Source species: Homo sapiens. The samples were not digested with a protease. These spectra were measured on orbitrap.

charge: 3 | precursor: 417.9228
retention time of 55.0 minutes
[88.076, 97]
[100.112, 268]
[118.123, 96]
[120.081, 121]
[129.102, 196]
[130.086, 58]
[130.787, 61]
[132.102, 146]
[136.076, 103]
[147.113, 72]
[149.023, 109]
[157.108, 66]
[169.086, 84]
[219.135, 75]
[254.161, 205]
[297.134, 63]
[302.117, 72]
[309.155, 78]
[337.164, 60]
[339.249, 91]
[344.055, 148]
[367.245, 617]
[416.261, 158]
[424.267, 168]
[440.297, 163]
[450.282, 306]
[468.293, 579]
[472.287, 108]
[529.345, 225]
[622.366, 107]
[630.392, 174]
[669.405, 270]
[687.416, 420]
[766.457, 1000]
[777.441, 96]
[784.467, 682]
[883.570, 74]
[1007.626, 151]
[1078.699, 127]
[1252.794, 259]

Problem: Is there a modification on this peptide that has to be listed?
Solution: Modifications to report: none.

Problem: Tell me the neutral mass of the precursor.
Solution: 1250.747 Da. Working: subtract the proton mass 1.00728 from the m/z, then multiply by 3.

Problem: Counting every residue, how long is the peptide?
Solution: Residue count: 11.

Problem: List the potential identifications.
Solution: {"RPITPGTLRQL": "99%"}

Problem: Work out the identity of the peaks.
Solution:
132.102 → y1
254.161 → b2
339.249 → a3
367.245 → b3
416.261 → y3
440.297 → a4
450.282 → b4-H2O
468.293 → b4
529.345 → y4
622.366 → b6
630.392 → y5
669.405 → y6-H2O
687.416 → y6
766.457 → y7-H2O
784.467 → y7